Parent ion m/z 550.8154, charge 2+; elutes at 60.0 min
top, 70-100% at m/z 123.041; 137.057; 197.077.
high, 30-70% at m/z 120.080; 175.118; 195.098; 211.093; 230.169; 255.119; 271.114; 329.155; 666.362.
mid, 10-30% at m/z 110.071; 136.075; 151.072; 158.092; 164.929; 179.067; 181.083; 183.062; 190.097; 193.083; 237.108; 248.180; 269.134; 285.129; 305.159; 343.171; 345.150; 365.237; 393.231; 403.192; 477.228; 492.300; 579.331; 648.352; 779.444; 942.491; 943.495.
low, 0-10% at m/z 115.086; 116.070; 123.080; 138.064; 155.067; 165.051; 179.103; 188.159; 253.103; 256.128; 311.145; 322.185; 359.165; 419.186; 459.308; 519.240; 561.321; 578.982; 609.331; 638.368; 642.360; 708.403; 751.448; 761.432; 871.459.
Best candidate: (tmt)-YVSSIFR
Assignment confidence: confident, 99%
Monoisotopic mass: 1099.6229 Da; Share of listed intensity explained: 30%; Bonds covered: 6 of 6; Source protein: E3 ubiquitin-protein ligase SHPRH (Shprh, Q7TPQ3); Precursor neutral mass: 1099.616 Da
Peak annotations: 175.118 = y1, 322.185 = y2, 609.331 = y5, 708.403 = y6, 393.231 = b1, 492.300 = b2, 579.331 = b3, 666.362 = b4, 779.444 = b5, 158.092 = y1-NH3, 305.159 = y2-NH3, 561.321 = b3-H2O, 648.352 = b4-H2O, 761.432 = b5-H2O, 365.237 = a1, 638.368 = a4, 751.448 = a5, 120.080 = imm(F), 136.075 = imm(Y), 230.169 = intact tag

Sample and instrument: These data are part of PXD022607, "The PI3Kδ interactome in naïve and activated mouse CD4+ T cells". The sample was obtained from Mus musculus. The sample: material: CD4+ T cell blasts; extract: streptavidin affinity purification; mixed: p110δ-AviTag vs control pull-down, unstimulated vs TCR-stimulated. The protein sample was treated with trypsin for digestion. For these measurements the instrument was Q Exactive Plus and fragmentation was done by HCD.